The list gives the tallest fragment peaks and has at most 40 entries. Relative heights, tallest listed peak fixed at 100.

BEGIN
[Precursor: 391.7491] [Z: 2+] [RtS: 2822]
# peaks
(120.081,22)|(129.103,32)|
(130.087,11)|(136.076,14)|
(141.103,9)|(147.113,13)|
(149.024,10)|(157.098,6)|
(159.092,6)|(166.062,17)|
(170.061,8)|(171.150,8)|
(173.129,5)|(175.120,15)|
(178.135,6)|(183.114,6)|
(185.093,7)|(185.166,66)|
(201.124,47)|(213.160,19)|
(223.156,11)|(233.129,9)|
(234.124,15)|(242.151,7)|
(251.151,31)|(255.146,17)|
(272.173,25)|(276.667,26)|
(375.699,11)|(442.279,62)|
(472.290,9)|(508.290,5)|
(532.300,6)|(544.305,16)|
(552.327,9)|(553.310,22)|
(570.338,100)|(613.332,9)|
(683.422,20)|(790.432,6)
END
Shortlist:
- VLQGLPR: 0.99
Mods: none | Formula: C35H63N11O9 | Calculated mass: 781.4810 Da | Bond coverage: 5 of 6 | Measured neutral mass: 781.484 Da
Peak identities:
175.120 → y1
185.166 → a2
213.160 → b2
242.151 → internal-LQ
255.146 → y2-17
272.173 → y2
442.279 → y4
553.310 → y5-17
570.338 → y5
683.422 → y6

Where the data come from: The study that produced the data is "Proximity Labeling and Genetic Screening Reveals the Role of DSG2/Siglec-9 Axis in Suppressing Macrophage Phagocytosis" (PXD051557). Species sampled: Homo sapiens. Experimental condition: strain: A375 melanoma cell line; material: cells; extract: streptavidin enrichment of biotinylated proteins. enzyme=trypsin. Data were collected with HCD fragmentation on Q Exactive.